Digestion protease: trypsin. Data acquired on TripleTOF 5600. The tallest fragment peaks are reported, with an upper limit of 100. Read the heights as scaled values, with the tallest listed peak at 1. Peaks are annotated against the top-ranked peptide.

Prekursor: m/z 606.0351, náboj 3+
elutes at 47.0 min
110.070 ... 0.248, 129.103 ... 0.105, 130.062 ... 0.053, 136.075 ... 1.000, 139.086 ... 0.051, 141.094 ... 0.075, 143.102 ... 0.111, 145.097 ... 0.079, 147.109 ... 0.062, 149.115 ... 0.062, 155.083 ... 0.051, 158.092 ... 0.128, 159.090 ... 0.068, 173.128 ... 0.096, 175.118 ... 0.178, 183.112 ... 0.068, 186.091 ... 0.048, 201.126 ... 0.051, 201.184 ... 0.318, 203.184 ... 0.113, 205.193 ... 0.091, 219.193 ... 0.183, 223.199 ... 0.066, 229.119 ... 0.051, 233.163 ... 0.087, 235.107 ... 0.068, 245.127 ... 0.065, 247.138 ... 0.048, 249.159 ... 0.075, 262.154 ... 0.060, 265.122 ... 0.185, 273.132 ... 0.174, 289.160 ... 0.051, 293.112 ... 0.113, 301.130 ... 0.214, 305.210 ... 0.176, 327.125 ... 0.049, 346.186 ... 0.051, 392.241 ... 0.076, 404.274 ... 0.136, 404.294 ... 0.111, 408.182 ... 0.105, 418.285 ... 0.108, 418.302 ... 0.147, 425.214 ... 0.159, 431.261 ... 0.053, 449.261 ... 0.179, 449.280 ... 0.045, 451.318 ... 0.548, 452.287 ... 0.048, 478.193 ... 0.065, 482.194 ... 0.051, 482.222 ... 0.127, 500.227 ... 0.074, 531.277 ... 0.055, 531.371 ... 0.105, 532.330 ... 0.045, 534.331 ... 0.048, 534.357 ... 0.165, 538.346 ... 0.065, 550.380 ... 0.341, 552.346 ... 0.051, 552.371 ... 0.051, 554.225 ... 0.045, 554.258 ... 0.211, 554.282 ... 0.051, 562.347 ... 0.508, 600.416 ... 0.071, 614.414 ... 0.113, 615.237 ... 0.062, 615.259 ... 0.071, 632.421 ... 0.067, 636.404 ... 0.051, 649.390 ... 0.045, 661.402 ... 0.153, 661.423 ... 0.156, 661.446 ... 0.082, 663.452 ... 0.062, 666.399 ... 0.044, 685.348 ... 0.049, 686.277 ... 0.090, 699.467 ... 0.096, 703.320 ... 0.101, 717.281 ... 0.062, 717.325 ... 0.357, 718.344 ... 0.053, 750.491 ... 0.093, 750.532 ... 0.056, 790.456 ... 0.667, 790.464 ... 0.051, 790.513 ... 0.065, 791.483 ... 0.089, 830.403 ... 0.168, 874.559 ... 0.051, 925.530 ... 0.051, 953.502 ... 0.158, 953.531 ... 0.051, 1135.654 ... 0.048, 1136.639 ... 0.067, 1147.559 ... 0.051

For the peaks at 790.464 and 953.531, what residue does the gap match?
A gap of 163.067 fits tyrosine (Y), residue mass 163.063.

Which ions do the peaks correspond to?
136.075 -> immonium Y; 305.210 -> whole tag; 392.241 -> b1; 431.261 -> b2-H2O; 449.261 -> b2; 451.318 -> y1; 534.357 -> a3; 550.380 -> y2; 562.347 -> b3; 661.423 -> b4; 750.491 -> y4; 790.464 -> b5; 925.530 -> a6; 953.531 -> b6

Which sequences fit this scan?
(+304.21)-SGIVEYLSLVK(+304.21) (0.99)

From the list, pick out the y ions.
y1, y2 and y4.